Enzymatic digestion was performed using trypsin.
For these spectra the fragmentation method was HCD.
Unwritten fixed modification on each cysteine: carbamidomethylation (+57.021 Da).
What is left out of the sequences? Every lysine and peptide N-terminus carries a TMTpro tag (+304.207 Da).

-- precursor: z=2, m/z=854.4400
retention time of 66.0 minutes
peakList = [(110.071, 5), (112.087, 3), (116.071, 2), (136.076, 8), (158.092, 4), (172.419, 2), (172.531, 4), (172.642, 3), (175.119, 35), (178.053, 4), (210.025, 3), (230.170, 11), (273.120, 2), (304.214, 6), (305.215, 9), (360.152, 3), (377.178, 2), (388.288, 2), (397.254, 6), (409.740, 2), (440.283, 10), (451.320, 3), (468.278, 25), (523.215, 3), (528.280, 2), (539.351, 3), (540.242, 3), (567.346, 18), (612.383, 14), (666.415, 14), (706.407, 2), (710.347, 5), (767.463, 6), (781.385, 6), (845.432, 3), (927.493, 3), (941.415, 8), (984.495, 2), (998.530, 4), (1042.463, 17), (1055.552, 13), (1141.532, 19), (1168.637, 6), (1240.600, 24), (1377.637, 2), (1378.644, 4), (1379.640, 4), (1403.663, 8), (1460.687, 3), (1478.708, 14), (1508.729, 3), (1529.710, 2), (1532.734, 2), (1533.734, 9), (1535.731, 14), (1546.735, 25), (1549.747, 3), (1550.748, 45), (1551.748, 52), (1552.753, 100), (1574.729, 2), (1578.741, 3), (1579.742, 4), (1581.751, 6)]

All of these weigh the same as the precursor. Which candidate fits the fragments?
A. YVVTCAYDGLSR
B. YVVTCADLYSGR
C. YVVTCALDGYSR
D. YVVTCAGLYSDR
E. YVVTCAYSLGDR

Which one? D, YVVTCAGLYSDR. A count of matched b and y ions gives 14 for A, 14 for B, 14 for C, 17 for D and 14 for E.

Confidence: confident
Matched peaks:
175.119,y(1)
377.178,y(3)
540.242,y(4)
710.347,y(6)
781.385,y(7)
941.415,y(8)
1042.463,y(9)
1141.532,y(10)
1240.600,y(11)
468.278,b(1)
567.346,b(2)
666.415,b(3)
767.463,b(4)
927.493,b(5)
998.530,b(6)
1055.552,b(7)
1168.637,b(8)
158.092,y(1)-NH3
273.120,y(2)-NH3
360.152,y(3)-NH3
523.215,y(4)-NH3
440.283,a(1)
539.351,a(2)
845.432,p-H2O++
112.087,Imm-R-NH3
136.076,Imm-Y
305.215,intact tag